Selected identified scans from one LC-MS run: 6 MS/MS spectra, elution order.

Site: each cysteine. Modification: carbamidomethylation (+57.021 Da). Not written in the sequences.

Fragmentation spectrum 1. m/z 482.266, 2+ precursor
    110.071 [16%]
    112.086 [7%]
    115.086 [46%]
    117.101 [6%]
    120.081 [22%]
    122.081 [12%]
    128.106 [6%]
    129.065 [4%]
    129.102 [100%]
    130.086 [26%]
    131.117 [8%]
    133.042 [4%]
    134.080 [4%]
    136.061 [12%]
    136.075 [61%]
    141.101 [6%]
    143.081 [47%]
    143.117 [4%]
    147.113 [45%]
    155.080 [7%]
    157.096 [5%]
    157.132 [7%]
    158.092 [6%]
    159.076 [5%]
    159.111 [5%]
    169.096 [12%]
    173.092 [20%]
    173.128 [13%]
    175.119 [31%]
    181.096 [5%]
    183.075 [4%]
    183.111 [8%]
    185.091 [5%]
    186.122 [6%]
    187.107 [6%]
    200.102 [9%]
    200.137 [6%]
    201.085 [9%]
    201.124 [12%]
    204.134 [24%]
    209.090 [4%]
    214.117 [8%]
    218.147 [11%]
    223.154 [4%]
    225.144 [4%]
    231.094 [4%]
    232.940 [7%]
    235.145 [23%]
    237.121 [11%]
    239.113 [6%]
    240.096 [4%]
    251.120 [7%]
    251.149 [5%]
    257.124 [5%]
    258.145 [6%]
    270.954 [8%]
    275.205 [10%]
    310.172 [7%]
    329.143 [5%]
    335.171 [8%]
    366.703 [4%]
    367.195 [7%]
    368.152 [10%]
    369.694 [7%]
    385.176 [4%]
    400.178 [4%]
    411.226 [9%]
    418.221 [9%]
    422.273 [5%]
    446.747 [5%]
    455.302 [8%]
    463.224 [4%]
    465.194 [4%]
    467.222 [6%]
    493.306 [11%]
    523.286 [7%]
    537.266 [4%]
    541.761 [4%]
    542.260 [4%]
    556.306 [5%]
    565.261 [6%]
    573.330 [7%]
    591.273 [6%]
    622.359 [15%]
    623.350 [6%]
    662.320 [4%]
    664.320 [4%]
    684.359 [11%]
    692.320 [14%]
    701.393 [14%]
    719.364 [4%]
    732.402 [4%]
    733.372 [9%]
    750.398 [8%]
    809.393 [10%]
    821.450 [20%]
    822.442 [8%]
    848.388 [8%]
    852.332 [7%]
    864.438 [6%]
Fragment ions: y1 +K (147.113), y2 +K (275.205), y3 +F (422.273), y4 +A (493.306), y5 +E (622.359), y7 +AQ (821.450), y7(2+) (411.226), y8(2+) +A (446.747), b2 +AA (143.081), b3 +A (214.117), b6 +QEA (542.260), y1-H2O (129.102), y1-NH3 (130.086), y6-H2O (732.402), y6-H2O(2+) (366.703), y6-NH3(2+) (367.195), a2 (115.086), a3 (186.122), int. AQE (329.143), Imm-F (120.081)
Best match: AAAQEAFKK
Confidence: 99%

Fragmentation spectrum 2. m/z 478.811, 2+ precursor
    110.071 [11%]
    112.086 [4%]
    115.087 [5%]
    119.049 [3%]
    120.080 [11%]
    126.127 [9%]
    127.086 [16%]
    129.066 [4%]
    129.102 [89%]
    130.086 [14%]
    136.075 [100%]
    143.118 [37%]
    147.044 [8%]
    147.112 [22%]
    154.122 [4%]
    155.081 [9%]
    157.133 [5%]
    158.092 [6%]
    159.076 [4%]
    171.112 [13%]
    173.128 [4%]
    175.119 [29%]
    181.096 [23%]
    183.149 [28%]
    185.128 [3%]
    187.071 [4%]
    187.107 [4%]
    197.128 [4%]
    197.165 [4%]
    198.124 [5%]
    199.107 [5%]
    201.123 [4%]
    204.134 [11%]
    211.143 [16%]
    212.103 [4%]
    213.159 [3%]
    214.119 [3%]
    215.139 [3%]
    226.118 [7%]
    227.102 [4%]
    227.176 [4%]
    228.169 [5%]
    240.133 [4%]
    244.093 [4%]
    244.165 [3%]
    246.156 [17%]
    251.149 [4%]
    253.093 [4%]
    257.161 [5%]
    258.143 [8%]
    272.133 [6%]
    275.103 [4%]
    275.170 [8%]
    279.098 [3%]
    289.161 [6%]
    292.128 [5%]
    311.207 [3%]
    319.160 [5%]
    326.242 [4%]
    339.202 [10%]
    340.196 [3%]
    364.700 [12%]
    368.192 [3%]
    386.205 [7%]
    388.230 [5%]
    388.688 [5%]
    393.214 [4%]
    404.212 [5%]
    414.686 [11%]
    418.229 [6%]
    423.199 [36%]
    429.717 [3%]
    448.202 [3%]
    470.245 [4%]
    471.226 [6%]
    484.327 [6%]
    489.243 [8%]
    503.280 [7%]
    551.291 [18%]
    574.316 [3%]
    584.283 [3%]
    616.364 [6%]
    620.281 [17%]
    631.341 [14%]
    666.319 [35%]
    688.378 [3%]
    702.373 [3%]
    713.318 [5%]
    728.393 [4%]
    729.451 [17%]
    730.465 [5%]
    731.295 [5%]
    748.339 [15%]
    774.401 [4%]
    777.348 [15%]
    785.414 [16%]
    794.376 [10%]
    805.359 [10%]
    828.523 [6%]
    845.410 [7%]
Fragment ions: y1 +K (147.112), y2 +Q (275.170), y3 +E (404.212), y4 +V (503.280), y5 +L (616.364), y6 +L (729.451), y7 +V (828.523), b2 +KV (228.169), y1-H2O (129.102), y1-NH3 (130.086), y2-H2O (257.161), y2-NH3 (258.143), y3-H2O (386.205), b2-NH3 (211.143)
Best match: KVLLVEQK
Confidence: 90%

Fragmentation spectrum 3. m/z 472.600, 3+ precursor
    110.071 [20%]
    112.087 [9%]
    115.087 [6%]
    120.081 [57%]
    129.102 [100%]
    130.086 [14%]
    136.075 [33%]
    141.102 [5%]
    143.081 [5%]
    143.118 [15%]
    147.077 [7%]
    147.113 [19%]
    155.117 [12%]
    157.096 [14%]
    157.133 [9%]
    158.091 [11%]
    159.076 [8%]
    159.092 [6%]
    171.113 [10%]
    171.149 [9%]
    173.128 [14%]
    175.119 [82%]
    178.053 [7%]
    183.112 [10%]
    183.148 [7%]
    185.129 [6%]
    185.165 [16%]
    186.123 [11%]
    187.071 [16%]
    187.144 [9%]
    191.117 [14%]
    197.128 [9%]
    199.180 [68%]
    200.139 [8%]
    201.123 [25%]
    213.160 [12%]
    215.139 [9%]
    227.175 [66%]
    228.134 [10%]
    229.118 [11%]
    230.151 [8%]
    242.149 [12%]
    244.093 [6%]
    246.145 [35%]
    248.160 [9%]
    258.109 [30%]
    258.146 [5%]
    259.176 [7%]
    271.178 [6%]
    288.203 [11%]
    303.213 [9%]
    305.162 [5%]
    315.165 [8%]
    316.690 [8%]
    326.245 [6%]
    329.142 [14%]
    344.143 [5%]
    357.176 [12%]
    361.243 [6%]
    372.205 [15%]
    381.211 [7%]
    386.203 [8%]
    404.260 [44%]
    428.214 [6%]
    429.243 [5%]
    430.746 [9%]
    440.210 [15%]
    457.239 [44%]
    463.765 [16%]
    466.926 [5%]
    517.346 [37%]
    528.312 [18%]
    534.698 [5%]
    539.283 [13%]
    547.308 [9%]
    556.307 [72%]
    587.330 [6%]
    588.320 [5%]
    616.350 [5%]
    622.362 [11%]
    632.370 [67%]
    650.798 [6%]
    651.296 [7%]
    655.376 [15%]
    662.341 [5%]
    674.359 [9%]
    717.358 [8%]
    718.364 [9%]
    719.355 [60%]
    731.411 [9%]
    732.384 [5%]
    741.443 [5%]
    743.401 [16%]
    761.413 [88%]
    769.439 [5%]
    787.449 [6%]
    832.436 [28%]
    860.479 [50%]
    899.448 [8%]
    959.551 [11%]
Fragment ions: y1 +R (175.119), y2 +K (303.213), y3 +T (404.260), y4 +I (517.346), y4(2+) (259.176), y5 +D (632.370), y5(2+) (316.690), y6 +E (761.413), y6(2+) (381.211), y7 +V (860.479), y7(2+) (430.746), y8 +V (959.551), b2 +KA (200.139), b3 +D (315.165), b4 +A (386.203), b5 +A (457.239), b6 +V (556.307), b7 +V (655.376), b9 +ED (899.448), y1-NH3 (158.091), y6-H2O (743.401), y6-H2O(2+) (372.205), b2-NH3 (183.112), b5-NH3 (440.210), b6-NH3 (539.283), a5 (429.243), a6 (528.312), parent-NH3(3+) (466.926), int. AAV (242.149), int. ADA (258.109), int. ADAA (329.142), int. VED (344.143), int. DAAV (357.176), Imm-R-NH3 (112.087)
Best match: KADAAVVEDITKR
Confidence: 99%

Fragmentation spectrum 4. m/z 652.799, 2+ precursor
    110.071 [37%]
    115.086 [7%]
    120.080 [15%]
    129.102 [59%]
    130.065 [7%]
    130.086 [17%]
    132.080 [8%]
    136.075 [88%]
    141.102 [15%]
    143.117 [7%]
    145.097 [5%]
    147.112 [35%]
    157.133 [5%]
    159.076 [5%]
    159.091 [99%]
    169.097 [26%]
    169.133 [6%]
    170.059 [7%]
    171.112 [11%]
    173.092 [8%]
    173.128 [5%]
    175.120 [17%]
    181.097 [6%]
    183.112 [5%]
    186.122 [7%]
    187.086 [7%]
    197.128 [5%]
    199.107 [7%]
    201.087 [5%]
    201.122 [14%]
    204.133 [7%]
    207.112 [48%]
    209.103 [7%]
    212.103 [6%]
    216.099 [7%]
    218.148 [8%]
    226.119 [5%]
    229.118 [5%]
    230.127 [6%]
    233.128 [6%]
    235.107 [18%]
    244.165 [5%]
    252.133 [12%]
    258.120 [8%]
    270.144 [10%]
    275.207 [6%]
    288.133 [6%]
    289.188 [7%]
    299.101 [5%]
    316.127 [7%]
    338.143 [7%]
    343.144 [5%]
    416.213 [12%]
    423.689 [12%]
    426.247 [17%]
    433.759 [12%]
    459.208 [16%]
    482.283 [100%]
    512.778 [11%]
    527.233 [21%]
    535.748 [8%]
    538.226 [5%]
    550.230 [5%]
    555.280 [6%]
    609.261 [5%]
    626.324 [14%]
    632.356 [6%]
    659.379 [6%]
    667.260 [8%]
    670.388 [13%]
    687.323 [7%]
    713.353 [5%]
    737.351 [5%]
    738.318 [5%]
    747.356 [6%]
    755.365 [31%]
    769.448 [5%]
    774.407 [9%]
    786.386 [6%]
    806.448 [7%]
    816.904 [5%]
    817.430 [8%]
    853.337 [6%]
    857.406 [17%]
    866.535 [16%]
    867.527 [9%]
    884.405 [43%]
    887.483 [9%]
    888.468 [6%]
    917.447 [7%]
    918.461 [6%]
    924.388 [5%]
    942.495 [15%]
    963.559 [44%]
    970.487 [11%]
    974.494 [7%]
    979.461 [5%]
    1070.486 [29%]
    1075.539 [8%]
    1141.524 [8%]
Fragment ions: y1 +K (147.112), y2 +A (218.148), y3 +A (289.188), y4 +H (426.247), y5 +E (555.280), y6 +A (626.324), y7 +E (755.365), y8 +E (884.405), y9 +W (1070.486), y9(2+) (535.748), y10 +A (1141.524), b2 +YA (235.107), b4 +WE (550.230), y1-H2O (129.102), y1-NH3 (130.086), y2-NH3 (201.122), y7-H2O (737.351), y9-NH3(2+) (527.233), a2 (207.112), int. EA-CO (173.092), int. EA (201.087), int. HA (209.103), int. AW-CO (230.127), int. AW (258.120), int. WE-CO (288.133), int. WE (316.127), int. AEH (338.143), Imm-H (110.071), Imm-Y (136.075), Imm-W (159.091)
Best match: YAWEEAEHAAK
Confidence: 99%

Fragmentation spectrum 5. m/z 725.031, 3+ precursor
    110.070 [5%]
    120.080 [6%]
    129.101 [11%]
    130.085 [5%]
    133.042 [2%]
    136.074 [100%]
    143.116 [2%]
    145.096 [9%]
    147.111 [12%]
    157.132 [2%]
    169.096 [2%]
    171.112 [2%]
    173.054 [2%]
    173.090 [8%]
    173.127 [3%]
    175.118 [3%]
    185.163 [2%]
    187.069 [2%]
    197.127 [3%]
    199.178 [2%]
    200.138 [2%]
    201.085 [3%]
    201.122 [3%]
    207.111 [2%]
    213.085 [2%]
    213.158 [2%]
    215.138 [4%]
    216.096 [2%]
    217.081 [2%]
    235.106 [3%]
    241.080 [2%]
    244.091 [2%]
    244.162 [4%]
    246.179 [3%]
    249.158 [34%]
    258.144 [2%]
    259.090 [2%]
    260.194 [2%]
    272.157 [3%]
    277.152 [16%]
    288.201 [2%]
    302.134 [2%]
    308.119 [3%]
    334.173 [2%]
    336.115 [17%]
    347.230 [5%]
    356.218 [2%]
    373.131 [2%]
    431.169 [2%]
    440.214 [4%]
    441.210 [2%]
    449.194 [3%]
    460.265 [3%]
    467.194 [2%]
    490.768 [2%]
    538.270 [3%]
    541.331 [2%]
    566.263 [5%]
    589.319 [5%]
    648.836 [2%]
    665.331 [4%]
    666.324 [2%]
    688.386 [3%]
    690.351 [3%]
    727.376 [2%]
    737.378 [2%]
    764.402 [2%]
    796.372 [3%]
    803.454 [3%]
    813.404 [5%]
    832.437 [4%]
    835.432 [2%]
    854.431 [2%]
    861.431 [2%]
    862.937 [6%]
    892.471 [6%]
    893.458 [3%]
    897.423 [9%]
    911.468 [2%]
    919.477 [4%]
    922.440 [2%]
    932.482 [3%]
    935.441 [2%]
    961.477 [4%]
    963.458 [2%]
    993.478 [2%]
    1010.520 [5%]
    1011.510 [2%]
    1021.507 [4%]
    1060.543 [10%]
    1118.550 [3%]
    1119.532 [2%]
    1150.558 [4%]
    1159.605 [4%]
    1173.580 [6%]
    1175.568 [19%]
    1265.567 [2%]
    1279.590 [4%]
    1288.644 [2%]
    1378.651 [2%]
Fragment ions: y1 +K (147.111), y2 +V (246.179), y10 (1060.543), y11 +V (1159.605), y12(2+) +H (648.836), y15(2+) +TNN (813.404), y16(2+) +V (862.937), y17(2+) +I (919.477), b2 +DG (173.054), b3 +Y (336.115), b4 +I (449.194), y1-H2O (129.101), y1-NH3 (130.085), y4-NH3(2+) (215.138), y16-NH3(2+) (854.431), a3 (308.119), int. GAD (244.091), int. GYI (334.173), int. EGAD (373.131), int. TNNH (467.194), Imm-H (110.070), Imm-Y (136.074)
Best match: DGYIVTNNHVIEGADEISVK
Confidence: 90%

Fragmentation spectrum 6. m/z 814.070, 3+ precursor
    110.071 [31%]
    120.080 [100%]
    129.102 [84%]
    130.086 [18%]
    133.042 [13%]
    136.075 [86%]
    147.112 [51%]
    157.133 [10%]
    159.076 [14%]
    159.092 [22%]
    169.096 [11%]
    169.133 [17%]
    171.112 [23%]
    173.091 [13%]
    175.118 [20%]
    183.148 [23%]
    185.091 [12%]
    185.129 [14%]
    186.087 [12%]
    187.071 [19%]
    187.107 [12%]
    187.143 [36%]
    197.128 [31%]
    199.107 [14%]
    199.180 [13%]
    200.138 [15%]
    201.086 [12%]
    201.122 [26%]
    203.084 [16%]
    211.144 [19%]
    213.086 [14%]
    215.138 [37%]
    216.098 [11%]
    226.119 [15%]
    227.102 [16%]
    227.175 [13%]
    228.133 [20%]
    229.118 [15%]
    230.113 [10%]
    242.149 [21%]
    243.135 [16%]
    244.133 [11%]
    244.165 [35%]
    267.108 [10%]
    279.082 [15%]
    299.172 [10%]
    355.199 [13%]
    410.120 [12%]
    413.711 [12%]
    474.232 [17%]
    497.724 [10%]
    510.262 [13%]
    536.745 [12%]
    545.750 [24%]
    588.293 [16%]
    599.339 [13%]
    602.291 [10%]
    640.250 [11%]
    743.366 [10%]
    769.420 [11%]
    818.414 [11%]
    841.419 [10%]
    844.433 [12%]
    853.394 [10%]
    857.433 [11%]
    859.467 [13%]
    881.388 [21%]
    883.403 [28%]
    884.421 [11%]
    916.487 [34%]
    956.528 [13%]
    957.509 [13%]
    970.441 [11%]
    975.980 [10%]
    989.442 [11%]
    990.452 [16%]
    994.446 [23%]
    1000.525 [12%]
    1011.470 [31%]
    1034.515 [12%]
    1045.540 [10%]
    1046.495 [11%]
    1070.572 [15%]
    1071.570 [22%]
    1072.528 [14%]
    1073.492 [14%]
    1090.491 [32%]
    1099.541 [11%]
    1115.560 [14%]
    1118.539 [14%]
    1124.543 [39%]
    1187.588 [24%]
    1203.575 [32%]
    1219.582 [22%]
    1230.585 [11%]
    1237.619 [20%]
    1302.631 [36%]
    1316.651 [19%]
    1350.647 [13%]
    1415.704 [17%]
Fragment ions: y1 +K (147.112), y2 +P (244.165), y3(2+) +E (187.107), y4 +H (510.262), y7 +CNV (883.403), y8 +Q (1011.470), y9 +L (1124.543), y10 +I (1237.619), b8 (989.442), b9 +T (1090.491), b9(2+) (545.750), b10 +L (1203.575), b10(2+) (602.291), b11 +I (1316.651), b17(2+) (1034.515), y1-H2O (129.102), y1-NH3 (130.086), y3-H2O (355.199), y8-NH3 (994.446), y8-NH3(2+) (497.724), b9-H2O(2+) (536.745), Imm-H (110.071), Imm-F (120.080), Imm-C(cam) (133.042)
Best match: MDPFREVNTLILQCNVHEPK
Confidence: 90%

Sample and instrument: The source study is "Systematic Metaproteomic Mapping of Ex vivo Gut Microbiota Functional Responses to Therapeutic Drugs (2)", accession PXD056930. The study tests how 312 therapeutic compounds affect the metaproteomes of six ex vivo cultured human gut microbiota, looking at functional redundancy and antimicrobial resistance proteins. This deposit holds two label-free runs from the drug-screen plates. Sample conditions: organism: human gut metagenome; material: feces (ex vivo cultured gut microbiota). The digestion used trypsin. Recorded with HCD fragmentation (instrument: Orbitrap Exploris 480).